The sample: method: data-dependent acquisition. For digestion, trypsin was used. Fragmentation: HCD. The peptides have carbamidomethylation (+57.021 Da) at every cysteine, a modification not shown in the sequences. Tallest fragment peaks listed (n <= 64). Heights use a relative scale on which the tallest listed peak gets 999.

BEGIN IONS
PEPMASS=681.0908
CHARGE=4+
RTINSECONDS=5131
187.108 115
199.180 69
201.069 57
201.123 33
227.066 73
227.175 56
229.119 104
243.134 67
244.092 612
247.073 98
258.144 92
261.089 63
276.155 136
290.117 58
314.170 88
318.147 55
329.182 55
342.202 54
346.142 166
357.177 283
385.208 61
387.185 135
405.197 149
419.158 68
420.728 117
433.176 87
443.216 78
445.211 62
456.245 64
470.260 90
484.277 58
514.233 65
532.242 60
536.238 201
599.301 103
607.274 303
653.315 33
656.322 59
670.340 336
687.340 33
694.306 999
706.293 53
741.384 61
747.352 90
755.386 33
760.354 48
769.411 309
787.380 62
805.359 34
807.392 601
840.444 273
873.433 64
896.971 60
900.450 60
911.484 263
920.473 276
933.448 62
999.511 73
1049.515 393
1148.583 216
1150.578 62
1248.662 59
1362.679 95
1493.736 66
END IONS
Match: DQIIEAVAAMSVMDVVELISAMEEK
Reliability: 0.99
Modified residues: none
Calculated monoisotopic mass: 2720.3322 Da
Explained intensity: 84%
Cleavages seen: 18 of 24
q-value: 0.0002
Annotation: int. SV at 187.108, int. II-CO at 199.180, int. IS at 201.123, b2-NH3 at 227.066, int. II at 227.175, int. VE at 229.119, int. IE at 243.134, b2 at 244.092, int. MD at 247.073, y2-H2O at 258.144, int. ME at 261.089, y2 at 276.155, int. AMS at 290.117, int. IEA at 314.170, int. MSV at 318.147, a3 at 329.182, int. VEL at 342.202, int. VMD at 346.142, b3 at 357.177, y3-H2O at 387.185, y3 at 405.197, int. SAME at 419.158, int. SVMD at 433.176, int. DVVE at 443.216, int. VMDV at 445.211, b4 at 470.260, int. QIIE at 484.277, y4 at 536.238, b5 at 599.301, y5 at 607.274, b6-NH3 at 653.315, b6 at 670.340, y6 at 694.306, b7 at 769.411, y7 at 807.392, b8 at 840.444, b9 at 911.484, y8 at 920.473, y9 at 1049.515, y10 at 1148.583, y12 at 1362.679